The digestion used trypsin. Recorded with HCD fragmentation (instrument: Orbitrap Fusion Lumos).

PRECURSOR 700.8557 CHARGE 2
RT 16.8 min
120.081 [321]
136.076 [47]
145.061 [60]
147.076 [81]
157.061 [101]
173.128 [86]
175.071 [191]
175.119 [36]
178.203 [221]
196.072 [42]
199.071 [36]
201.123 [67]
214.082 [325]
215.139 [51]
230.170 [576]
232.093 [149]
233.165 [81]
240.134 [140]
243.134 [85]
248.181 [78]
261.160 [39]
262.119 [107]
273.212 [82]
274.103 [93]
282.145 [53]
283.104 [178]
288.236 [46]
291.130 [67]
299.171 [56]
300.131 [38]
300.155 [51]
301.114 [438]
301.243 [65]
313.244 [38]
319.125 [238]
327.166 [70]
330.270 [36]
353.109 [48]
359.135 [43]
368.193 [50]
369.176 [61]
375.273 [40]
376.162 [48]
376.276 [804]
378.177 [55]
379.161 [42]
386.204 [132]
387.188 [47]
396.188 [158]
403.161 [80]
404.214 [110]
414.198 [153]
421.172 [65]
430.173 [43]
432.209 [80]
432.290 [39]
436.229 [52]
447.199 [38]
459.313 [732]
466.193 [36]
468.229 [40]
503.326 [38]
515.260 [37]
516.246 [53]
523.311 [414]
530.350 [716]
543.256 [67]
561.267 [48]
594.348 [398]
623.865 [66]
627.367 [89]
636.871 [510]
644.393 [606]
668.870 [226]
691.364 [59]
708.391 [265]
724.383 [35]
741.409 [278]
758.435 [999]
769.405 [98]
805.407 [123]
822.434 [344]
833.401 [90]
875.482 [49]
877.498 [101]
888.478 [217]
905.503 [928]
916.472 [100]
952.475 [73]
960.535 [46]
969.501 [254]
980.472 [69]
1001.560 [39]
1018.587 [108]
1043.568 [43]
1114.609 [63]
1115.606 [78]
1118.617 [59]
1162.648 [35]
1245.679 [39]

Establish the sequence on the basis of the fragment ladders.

Charge 2+ and m/z 700.8557 put the neutral mass of the precursor at 1399.697 Da.

The y ladder begins at 19.018 (water plus a proton) and is read from the C-terminus:
y1 376.276: +357.258 = K(+229.16)
y2 523.311: +147.035 = M(+15.99)
y3 594.348: +71.037 = A
y4 708.391: +114.043 = N
y5 822.434: +114.043 = N
y6 969.501: +147.067 = F
Gap between the last y ion and the whole peptide (MH+): 431.20 = an unassigned stretch

b series, reading in from the N-terminus, initial value a proton (1.007):
b2 175.071: +174.064 = a mass that would fit S + S
b3 232.093: +57.022 = G
b4 319.125: +87.032 = S
b5 432.209: +113.084 = L/I

The steps fix [gap 174.064]GSLFNNAM(+15.99)K(+229.16), where a mass stands for residues that they leave open. Read L as L or I.

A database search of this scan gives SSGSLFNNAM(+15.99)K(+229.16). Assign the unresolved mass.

SS accounts for the 174.064 gap (calc. 174.064).
Calculated mass 1399.697 Da; observed 1399.697 Da.

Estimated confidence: confident
What each peak is: {"120.081": "immonium F", "147.076": "a2", "157.061": "b2-H2O", "175.071": "b2", "214.082": "b3-H2O", "230.170": "intact tag", "232.093": "b3", "291.130": "a4", "300.131": "int(NNA)", "301.114": "b4-H2O", "319.125": "b4", "376.162": "int(FNN)", "376.276": "y1", "404.214": "a5", "414.198": "b5-H2O", "432.209": "b5", "447.199": "int(FNNA)", "459.313": "y2-CH4SO", "523.311": "y2", "530.350": "y3-CH4SO", "561.267": "b6-H2O", "594.348": "y3", "644.393": "y4-CH4SO", "691.364": "y4-NH3", "708.391": "y4", "758.435": "y5-CH4SO", "805.407": "y5-NH3", "822.434": "y5", "905.503": "y6-CH4SO", "952.475": "y6-NH3", "969.501": "y6", "1018.587": "y7-CH4SO", "1162.648": "y9-CH4SO"}